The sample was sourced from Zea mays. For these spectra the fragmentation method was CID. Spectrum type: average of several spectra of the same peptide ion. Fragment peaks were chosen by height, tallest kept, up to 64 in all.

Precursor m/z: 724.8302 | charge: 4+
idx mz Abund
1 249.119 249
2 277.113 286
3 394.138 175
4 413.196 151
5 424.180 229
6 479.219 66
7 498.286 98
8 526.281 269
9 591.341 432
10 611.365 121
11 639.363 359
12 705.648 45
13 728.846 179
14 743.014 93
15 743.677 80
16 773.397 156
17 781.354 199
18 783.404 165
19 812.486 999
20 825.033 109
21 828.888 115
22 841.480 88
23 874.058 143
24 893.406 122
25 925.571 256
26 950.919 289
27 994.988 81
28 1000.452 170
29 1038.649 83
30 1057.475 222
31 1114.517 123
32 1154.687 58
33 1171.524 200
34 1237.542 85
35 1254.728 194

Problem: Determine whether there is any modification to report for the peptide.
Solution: No, none.

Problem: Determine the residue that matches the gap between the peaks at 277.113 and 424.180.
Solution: They sit 147.067 apart, and that matches phenylalanine (F) (residue mass 147.068).

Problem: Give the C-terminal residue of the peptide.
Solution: K = lysine.

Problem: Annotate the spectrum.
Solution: 591.34 is y5, 841.48 is y7 +HL, 728.85 is y12(2+), 828.89 is y14(2+) +AE, 893.41 is y15(2+) +E, 950.92 is y16(2+) +D, 1000.45 is y17(2+) +V, 1057.48 is y18(2+) +N, 743.01 is y19(3+) +L, 1171.52 is y20(2+) +D, 781.35 is y20(3+), 825.03 is y21(3+) +M, 874.06 is y22(3+) +F, 277.11 is b2 +FE, 424.18 is b3 +F, 249.12 is a2, 394.14 is internal FMD

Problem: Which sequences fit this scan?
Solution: {"FEFMDLNVDEAEHSMEMHLPYLAK": 0.99}

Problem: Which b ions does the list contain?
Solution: b2 and b3.

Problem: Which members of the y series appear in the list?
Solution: y5, y7, y12, y14, y15, y16, y17, y18, y19, y20, y21 and y22.

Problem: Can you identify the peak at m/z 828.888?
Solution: mz=828.888; ion=y14(2+); description=the last 14 residues (AEHSMEMHLPYLAK), charge 2+